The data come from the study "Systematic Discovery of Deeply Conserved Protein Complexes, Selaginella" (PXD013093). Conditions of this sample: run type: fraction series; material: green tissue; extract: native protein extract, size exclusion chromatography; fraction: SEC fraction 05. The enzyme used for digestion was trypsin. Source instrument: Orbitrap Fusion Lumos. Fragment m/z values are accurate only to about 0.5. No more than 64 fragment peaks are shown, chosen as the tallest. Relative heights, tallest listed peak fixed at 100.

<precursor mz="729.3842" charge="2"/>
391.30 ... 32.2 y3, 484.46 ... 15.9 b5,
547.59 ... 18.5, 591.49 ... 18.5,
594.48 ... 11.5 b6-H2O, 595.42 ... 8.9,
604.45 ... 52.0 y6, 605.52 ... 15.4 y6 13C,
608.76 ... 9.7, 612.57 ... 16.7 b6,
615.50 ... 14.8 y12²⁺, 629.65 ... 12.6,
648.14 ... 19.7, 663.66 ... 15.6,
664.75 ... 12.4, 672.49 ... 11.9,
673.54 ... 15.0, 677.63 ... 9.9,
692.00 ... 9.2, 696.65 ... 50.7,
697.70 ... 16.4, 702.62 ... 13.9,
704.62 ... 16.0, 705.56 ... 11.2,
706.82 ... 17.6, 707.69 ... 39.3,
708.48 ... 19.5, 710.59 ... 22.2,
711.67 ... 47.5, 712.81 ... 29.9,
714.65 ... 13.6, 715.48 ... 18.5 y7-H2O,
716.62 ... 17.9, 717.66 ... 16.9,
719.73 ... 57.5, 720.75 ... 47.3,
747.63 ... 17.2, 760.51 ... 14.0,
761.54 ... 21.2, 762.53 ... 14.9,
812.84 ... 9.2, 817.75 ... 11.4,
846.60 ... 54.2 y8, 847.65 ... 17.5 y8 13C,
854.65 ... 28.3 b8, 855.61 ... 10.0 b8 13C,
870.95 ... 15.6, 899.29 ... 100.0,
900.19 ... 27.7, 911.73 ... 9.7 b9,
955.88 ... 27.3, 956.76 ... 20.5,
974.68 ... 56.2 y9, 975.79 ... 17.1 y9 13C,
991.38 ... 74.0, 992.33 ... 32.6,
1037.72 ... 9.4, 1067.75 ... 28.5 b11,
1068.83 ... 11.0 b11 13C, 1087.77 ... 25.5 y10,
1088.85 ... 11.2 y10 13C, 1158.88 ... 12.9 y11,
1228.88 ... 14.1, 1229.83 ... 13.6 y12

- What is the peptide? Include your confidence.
  EVAALQIEGGVSER
Estimated confidence: 99%

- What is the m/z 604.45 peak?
  At m/z 604.45 the ion is y6, which denotes the last 6 residues (GGVSER), charge 1+.

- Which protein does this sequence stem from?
  Lipocalin/cytosolic fatty-acid binding domain-containing protein (SELMODRAFT_127283, D8SXG0), residues 112 to 125; it is shared, with other genes numbering 1.

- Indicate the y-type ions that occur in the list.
  y3, y6, y8, y9, y10, y11 and y12.